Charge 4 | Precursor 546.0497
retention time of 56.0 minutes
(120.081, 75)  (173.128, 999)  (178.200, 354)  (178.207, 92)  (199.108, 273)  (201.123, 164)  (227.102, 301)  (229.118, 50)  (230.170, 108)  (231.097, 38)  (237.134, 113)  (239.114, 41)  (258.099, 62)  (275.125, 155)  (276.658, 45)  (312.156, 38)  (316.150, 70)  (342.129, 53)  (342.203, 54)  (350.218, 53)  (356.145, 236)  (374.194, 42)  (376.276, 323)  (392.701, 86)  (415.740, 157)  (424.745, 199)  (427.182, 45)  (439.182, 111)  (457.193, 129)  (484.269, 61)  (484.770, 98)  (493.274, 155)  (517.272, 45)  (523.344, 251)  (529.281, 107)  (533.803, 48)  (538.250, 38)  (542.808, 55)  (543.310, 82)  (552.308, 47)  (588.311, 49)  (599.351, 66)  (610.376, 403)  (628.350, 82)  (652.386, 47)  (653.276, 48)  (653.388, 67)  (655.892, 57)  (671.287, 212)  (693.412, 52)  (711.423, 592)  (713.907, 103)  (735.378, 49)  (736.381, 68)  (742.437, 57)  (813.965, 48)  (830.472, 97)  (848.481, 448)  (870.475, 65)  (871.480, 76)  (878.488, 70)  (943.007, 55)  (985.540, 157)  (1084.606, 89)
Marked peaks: 173.128 [a2], 711.423 [y4], 848.481 [y5], 610.376 [y3], 376.276 [y1], 227.102 [internal-PE], 199.108 [internal-PE-CO], 523.344 [y2], 356.145 [internal-PEE], 671.287 [internal-PEETVD], 424.745 [y5^2], 201.123 [b2], 985.540 [y6], 415.740 [y5-H2O^2], 275.125 [internal-HH], 493.274 [y6^2], 457.193 [internal-PEET], 237.134 [internal-VH], 230.170 [cleaved tag], 830.472 [y5-H2O], 1084.606 [y7], 120.081 [imm. F], 316.150 [internal-TVD], 599.351 [y8^2], 484.269 [y6-H2O^2], 655.892 [y9^2], 542.808 [y7^2], 342.203 [internal-DLI], 350.218 [internal-IVH], 693.412 [y4-H2O], 229.118 [internal-DL], 533.803 [y7-H2O^2], 374.194 [internal-VHH], 239.114 [internal-HT], 231.097 [internal-ET], 538.250 [b5-H2O]
Match: SLPEETVDLIVHHTSFK[+229.1629] - 99%
Modifications: a TMT 6/10/11-plex tag on K17; Formula: C96[13C]4H158N23[15N]O30; Calculated mass: 2180.1680 Da; Mass error: +0.8 ppm; Matched intensity: 75%; Bond coverage: 10 of 16; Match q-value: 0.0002

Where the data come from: The sample was prepared from Mus musculus. Sample details: run type: fraction series; material: liver; genotype: Hlcs floxed; time: 24 h fasted; tmt mix: eGFP-injected control and iCre-injected Hlcs liver knockout; fraction: 2. Digestion was done with trypsin. Mass spectrometer: Orbitrap Fusion Lumos. Fragmentation method: HCD.